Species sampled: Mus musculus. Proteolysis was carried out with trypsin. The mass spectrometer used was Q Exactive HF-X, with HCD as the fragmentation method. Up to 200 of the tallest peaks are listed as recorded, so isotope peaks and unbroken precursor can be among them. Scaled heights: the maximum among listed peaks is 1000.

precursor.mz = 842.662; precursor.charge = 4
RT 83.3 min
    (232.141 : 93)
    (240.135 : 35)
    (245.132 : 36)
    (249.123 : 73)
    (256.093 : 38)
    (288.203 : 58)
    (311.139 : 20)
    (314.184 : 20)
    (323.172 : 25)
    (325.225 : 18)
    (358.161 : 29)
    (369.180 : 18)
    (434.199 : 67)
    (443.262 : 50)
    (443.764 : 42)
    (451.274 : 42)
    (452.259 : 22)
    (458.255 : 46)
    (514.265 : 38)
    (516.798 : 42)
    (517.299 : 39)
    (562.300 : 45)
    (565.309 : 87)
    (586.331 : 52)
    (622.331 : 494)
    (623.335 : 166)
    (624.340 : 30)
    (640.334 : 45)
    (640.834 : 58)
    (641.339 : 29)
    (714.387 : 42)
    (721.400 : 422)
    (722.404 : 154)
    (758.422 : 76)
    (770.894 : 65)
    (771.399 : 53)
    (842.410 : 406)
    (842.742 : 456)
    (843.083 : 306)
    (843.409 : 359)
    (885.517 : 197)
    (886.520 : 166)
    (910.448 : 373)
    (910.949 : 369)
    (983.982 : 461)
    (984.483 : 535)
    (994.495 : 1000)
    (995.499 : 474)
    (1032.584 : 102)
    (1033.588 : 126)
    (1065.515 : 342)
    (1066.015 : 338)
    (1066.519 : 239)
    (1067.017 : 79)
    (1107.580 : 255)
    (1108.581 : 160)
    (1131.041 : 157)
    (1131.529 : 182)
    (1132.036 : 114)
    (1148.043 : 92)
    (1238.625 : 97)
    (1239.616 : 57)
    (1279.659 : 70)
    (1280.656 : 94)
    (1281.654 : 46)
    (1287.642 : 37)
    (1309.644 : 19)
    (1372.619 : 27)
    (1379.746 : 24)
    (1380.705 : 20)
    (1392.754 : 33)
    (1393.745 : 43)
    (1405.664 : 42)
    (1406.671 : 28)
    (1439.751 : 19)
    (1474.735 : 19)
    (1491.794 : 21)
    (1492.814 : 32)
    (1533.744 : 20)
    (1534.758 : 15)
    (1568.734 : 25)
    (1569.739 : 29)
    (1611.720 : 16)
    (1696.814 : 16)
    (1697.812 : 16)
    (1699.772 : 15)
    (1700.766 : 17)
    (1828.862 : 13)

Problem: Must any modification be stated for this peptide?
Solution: None to report.

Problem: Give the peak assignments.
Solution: 994.495 y9, 984.483 b17^2+ iso1, 622.331 y5, 995.499 y9 iso1, 983.982 b17^2+, 721.400 y6, 910.448 b16^2+, 910.949 b16^2+ iso1, 1065.515 b18^2+, 1066.015 b18^2+ iso1, 1107.580 y10, 1066.519 b18^2+ iso2, 623.335 y5 iso1, 1108.581 y10 iso1, 1131.041 b19^2+, 722.404 y6 iso1, 1033.588 b9, 1238.625 y11, 565.309 y4, 1067.017 b18^2+ iso3, 758.422 b7, 249.123 b2, 434.199 b4, 288.203 y2, 562.300 b5, 245.132 int MI, 624.340 y5 iso2, 358.161 int LED, 311.139 int FY, 314.184 int GQK, 325.225 int KPV

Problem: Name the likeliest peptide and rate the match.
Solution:
#1 TFGQKPVKFQLEDDGEFYMIGSEVGNYLR - secure, 99%

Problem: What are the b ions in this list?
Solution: b2, b4, b5, b7, b9, b16, b17, b18 and b19.

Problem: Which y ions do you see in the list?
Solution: y2, y4, y5, y6, y9, y10 and y11.